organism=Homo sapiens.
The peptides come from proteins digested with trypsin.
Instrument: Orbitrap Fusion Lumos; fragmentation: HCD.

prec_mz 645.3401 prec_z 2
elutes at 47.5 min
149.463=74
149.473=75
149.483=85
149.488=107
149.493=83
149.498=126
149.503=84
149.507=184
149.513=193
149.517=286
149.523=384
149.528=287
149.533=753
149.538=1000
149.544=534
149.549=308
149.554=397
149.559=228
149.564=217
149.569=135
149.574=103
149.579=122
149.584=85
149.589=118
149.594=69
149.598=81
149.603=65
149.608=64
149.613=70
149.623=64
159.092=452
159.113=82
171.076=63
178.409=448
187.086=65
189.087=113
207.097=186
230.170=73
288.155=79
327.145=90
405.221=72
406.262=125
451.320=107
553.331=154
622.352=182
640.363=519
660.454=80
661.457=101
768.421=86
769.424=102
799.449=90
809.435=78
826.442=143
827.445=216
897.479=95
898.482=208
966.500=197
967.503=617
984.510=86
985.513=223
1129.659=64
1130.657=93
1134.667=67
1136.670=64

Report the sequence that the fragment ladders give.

The neutral mass is 1288.666 Da for the 2+ precursor at m/z 645.3401.

The b ions, taken from the N-terminus, build up from a proton (1.007):
b1 406.262: +405.255 = T with the terminal +304.21
b2 553.331: +147.069 = F
b3 640.363: +87.032 = S
b4 826.442: +186.079 = W
b5 897.479: +71.037 = A
b6 984.510: +87.031 = S
From the end of the b ladder to the whole peptide (MH+, less water): 287.15 = tentatively M + R, order unknown

So far the sequence reads [TMTpro]-TFSWAS{287.15}, with masses in place of the unread parts.

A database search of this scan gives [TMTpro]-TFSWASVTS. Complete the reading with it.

The gap of 287.15 is VTS, calculated 287.148.
Total: 1288.662 Da calculated, 1288.666 Da from the precursor.

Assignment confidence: near certain, 99%
Peak labels: 159.092 -> W immonium; 189.087 -> y2-H2O+; 207.097 -> y2+; 288.155 -> y3-H2O+; 406.262 -> b1+; 553.331 -> b2+; 622.352 -> b3-H2O+; 640.363 -> b3+; 826.442 -> b4+; 897.479 -> b5+; 966.500 -> b6-H2O+; 984.510 -> b6+